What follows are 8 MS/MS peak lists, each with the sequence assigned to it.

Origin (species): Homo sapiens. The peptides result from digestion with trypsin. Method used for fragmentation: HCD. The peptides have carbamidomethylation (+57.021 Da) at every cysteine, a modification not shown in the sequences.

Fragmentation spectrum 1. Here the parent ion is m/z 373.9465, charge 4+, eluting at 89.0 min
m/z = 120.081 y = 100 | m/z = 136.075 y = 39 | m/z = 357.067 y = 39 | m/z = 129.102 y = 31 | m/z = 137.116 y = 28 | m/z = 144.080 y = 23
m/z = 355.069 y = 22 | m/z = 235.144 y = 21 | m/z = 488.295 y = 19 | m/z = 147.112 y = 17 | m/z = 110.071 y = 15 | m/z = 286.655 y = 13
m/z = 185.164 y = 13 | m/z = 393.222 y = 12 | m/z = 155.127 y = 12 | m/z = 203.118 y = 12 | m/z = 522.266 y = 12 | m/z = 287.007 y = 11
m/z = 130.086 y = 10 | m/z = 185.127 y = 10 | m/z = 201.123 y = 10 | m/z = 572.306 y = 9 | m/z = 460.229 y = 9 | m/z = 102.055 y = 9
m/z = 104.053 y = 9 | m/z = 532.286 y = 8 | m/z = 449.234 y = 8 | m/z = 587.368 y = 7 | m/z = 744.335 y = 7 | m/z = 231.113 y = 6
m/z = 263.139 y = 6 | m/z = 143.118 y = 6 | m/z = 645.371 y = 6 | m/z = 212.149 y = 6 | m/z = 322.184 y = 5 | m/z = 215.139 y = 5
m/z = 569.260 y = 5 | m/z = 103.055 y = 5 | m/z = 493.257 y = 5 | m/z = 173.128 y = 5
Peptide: FMTKIYHPNVDK
Probability correct: 90%
Modified residues: none
Precursor mass error: +1.7 ppm
Explained intensity: 43%
Cleavages seen: 4 of 11
Annotated peaks: 104.053 = M immonium, 110.071 = H immonium, 120.081 = F immonium, 129.102 = y1-H2O, 130.086 = y1-NH3, 136.075 = Y immonium, 147.112 = y1, 286.655 = y5²⁺, 449.234 = y11³⁺, 493.257 = y8²⁺, 572.306 = y5

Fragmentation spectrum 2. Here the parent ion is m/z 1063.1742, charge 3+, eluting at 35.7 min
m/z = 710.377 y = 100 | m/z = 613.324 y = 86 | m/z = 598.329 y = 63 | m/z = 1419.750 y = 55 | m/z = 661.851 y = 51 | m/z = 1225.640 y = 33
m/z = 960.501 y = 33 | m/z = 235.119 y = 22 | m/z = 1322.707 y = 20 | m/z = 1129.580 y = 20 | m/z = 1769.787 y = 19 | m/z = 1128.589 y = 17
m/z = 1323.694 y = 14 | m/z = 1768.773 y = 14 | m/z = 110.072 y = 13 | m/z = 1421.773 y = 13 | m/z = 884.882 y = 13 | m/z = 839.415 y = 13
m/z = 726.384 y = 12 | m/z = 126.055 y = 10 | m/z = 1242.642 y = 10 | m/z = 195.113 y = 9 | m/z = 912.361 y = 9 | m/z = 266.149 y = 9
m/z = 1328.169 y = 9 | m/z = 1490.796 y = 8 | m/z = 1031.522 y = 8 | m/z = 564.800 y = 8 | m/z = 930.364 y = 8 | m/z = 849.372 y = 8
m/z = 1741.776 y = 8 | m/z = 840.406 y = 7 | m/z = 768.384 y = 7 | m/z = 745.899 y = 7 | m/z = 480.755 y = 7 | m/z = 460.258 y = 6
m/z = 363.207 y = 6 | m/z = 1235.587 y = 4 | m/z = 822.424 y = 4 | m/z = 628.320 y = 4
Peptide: GSEEMGGGPGAPHEGPLHAPPPPAPHQPPAASR
Probability correct: 90%
Modified residues: none
Precursor mass error: -1.4 ppm
Explained intensity: 85%
Cleavages seen: 9 of 32
Annotated peaks: 110.072 = H immonium, 195.113 = internal-PP, 235.119 = internal-PH, 266.149 = internal-APP, 460.258 = internal-PPPPA, 480.755 = y9²⁺, 564.800 = y11²⁺, 598.329 = y6, 613.324 = y12²⁺, 628.320 = internal-PPAPHQ, 661.851 = y13²⁺, 710.377 = y14²⁺, 726.384 = y7, 745.899 = y15²⁺, 849.372 = b18²⁺, 884.882 = b19²⁺, 912.361 = b11-H2O, 930.364 = b11, 960.501 = y9, 1128.589 = y11, 1129.580 = y22²⁺, 1225.640 = y12, 1322.707 = y13, 1419.750 = y14, 1490.796 = y15, 1768.773 = b19, 1769.787 = b19 M+1

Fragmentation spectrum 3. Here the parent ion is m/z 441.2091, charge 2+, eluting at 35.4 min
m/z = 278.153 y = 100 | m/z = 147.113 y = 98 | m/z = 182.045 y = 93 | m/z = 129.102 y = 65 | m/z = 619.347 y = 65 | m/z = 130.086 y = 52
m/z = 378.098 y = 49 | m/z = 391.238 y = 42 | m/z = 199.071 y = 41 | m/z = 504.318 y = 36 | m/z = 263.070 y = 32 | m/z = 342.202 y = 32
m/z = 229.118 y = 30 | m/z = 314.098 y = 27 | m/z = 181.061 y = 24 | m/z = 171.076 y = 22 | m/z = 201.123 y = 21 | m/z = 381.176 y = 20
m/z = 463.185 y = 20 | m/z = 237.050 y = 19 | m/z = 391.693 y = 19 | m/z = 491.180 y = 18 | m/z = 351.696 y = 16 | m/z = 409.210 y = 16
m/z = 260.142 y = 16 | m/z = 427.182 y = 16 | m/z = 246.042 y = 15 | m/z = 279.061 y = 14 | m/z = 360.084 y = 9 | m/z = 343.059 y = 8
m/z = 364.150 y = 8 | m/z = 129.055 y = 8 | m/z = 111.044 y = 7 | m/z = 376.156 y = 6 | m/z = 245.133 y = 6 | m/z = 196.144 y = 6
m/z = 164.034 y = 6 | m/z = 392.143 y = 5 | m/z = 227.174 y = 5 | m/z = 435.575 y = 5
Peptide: DM[Oxidation]DIIMK
Probability correct: 99%
Modified residues: oxidation on M2
Precursor mass error: +0.2 ppm
Explained intensity: 73%
Cleavages seen: 5 of 6
Annotated peaks: 129.102 = y1-H2O, 130.086 = y1-NH3, 147.113 = y1, 199.071 = b2-CH4SO, 201.123 = internal-DI-CO, 227.174 = internal-II, 229.118 = internal-DI, 245.133 = internal-IM, 260.142 = y2-H2O, 263.070 = b2, 278.153 = y2, 314.098 = b3-CH4SO, 342.202 = internal-DII, 360.084 = b3-H2O, 376.156 = internal-M[Oxidation]DI, 378.098 = b3, 391.238 = y3, 409.210 = prec-CH4SO²⁺, 427.182 = b4-CH4SO, 463.185 = a4, 491.180 = b4, 504.318 = y4, 619.347 = y5

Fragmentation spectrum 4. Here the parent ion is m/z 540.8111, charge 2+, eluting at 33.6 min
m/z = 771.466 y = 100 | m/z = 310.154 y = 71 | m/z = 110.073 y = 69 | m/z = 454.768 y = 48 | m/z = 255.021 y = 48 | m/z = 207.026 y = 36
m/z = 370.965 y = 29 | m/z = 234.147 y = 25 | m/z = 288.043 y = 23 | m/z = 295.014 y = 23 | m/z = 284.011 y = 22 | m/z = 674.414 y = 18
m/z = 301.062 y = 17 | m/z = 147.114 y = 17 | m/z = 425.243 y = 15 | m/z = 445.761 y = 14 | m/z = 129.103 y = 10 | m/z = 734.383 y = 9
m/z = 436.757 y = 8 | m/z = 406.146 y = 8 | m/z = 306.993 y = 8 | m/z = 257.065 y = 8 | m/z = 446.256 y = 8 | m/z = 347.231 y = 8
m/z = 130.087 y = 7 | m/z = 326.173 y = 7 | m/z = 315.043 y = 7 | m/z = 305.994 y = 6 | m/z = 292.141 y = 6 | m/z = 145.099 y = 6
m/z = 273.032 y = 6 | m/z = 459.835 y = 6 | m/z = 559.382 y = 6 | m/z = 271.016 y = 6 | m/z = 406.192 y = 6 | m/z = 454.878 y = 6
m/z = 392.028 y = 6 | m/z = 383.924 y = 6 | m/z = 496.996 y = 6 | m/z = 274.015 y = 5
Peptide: TAHPN[Deamidated]LVLSK
Probability correct: 99%
Modified residues: deamidation on N5
Precursor mass error: +9.4 ppm
Explained intensity: 60%
Cleavages seen: 7 of 9
Annotated peaks: 110.073 = H immonium, 129.103 = y1-H2O, 130.087 = y1-NH3, 145.099 = a2, 147.114 = y1, 234.147 = y2, 292.141 = b3-H2O, 310.154 = b3, 326.173 = internal-PN[Deamidated]L, 347.231 = y3, 425.243 = internal-PN[Deamidated]LV, 445.761 = y8-H2O²⁺, 446.256 = y8-NH3²⁺, 454.768 = y8²⁺, 559.382 = y5, 674.414 = y6, 734.383 = b7, 771.466 = y7

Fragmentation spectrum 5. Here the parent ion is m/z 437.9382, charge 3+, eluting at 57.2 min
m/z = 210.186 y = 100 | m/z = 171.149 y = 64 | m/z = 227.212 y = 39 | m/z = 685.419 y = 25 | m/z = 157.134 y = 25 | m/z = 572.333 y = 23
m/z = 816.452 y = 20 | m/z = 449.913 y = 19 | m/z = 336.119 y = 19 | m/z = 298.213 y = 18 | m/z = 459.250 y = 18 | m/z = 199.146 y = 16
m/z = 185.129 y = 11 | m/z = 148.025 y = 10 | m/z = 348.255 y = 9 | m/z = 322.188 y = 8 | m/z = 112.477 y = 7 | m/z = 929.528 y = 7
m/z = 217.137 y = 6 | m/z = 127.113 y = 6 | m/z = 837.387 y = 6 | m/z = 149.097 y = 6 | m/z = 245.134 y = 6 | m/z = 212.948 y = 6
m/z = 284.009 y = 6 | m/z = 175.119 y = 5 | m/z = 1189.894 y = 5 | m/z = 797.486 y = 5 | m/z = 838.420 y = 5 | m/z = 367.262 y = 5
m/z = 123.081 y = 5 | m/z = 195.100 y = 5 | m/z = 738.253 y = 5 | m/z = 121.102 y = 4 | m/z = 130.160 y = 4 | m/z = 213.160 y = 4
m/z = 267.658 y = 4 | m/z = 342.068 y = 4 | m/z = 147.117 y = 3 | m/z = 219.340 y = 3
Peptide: VVLALMLLHFR
Probability correct: 99%
Modified residues: none
Precursor mass error: +2.3 ppm
Explained intensity: 37%
Cleavages seen: 8 of 10
Annotated peaks: 171.149 = a2, 175.119 = y1, 199.146 = b2, 298.213 = internal-LAL, 322.188 = y2, 459.250 = y3, 572.333 = y4, 685.419 = y5, 816.452 = y6, 929.528 = y7

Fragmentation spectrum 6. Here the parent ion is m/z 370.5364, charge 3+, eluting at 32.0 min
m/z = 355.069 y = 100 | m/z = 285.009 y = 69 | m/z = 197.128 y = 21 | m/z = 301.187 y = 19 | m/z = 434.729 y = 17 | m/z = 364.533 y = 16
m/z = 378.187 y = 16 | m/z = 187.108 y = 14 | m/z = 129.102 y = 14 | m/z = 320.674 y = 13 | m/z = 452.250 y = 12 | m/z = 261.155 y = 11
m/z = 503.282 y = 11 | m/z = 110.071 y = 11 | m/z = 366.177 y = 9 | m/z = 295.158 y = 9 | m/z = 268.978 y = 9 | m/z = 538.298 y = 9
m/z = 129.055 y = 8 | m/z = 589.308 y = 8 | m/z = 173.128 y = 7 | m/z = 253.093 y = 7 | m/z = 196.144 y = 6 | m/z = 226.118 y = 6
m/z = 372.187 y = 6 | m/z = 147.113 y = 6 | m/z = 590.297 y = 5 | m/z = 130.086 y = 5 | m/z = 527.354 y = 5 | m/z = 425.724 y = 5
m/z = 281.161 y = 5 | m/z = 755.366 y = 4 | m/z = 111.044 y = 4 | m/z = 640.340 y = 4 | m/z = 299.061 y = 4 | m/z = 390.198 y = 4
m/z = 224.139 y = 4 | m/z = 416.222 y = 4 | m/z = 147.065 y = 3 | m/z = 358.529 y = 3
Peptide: QLLDHLENK
Probability correct: 99%
Modified residues: none
Precursor mass error: -0.3 ppm
Explained intensity: 39%
Cleavages seen: 7 of 8
Annotated peaks: 110.071 = H immonium, 129.102 = y1-H2O, 130.086 = y1-NH3, 147.113 = y1, 224.139 = b2-H2O, 261.155 = y2, 295.158 = b5-H2O²⁺, 320.674 = y5²⁺, 364.533 = prec-H2O³⁺, 366.177 = internal-LDH, 372.187 = y3-H2O, 378.187 = y6²⁺, 390.198 = y3, 416.222 = b7-H2O²⁺, 425.724 = y7-H2O²⁺, 434.729 = y7²⁺, 452.250 = b4-H2O, 503.282 = y4, 589.308 = b5-H2O, 590.297 = b5-NH3, 640.340 = y5, 755.366 = y6

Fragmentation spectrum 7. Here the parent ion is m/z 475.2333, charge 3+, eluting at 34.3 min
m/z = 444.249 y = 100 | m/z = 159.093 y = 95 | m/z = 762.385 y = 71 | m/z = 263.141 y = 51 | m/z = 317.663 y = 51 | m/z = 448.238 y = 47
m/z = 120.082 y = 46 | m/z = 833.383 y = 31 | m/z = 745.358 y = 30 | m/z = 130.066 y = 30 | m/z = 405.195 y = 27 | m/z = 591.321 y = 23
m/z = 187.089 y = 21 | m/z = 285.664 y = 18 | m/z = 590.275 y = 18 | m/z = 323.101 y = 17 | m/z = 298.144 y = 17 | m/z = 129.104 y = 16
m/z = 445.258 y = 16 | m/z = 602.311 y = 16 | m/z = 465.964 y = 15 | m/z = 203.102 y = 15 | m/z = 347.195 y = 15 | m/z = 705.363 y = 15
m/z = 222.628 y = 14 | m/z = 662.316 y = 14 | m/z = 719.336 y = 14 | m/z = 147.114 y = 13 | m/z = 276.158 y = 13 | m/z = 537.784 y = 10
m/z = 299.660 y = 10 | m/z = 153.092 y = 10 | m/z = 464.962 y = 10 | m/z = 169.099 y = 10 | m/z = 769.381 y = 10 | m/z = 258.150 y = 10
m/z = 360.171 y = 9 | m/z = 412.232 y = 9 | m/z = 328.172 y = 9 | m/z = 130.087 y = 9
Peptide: RTM[Oxidation]AWGNFPAEK
Probability correct: 99%
Modified residues: oxidation on M3
Precursor mass error: +4.7 ppm
Explained intensity: 64%
Cleavages seen: 8 of 11
Annotated peaks: 120.082 = F immonium, 129.104 = y1-H2O, 130.087 = y1-NH3, 147.114 = y1, 159.093 = W immonium, 169.099 = internal-PA, 203.102 = b3²⁺, 222.628 = y4²⁺, 258.150 = y2-H2O, 276.158 = y2, 298.144 = internal-PAE, 347.195 = y3, 360.171 = b6²⁺, 405.195 = b3, 412.232 = b4-CH4SO, 444.249 = y4, 591.321 = y5, 662.316 = b5, 705.363 = y6, 719.336 = b6, 745.358 = y7-NH3, 762.385 = y7, 769.381 = b7-CH4SO, 833.383 = b7

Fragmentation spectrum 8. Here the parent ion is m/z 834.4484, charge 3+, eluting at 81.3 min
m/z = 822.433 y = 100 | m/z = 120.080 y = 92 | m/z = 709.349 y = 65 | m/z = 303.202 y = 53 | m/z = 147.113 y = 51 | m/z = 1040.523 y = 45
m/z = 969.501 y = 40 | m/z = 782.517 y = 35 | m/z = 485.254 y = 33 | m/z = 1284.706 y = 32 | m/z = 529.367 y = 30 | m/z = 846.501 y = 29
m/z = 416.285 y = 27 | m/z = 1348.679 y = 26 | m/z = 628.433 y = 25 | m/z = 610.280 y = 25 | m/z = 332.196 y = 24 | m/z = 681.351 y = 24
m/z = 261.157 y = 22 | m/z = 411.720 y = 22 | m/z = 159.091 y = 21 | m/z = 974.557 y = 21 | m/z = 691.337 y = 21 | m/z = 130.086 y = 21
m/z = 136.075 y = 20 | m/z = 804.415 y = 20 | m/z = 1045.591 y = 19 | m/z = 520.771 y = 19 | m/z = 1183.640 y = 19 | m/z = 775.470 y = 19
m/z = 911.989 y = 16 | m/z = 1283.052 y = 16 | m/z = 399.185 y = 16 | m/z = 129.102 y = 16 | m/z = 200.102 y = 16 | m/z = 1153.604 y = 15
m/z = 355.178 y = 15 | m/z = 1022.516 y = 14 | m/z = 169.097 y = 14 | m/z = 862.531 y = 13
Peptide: PATEGPGVLFAITDSAQAM[Oxidation]VLLGVK
Probability correct: 99%
Modified residues: oxidation on M19
Precursor mass error: -0.5 ppm
Explained intensity: 78%
Cleavages seen: 17 of 24
Annotated peaks: 120.080 = F immonium, 129.102 = y1-H2O, 130.086 = y1-NH3, 147.113 = y1, 169.097 = b2, 200.102 = internal-AQ, 261.157 = internal-LF, 303.202 = y3, 332.196 = internal-LFA, 399.185 = b4, 416.285 = y4, 529.367 = y5, 610.280 = b7, 628.433 = y6, 681.351 = a8, 691.337 = b8-H2O, 709.349 = b8, 775.470 = y7, 804.415 = b9-H2O, 822.433 = b9, 846.501 = y8, 969.501 = b10, 974.557 = y9, 1022.516 = b11-H2O, 1040.523 = b11, 1045.591 = y10, 1153.604 = b12, 1284.706 = y13-CH4SO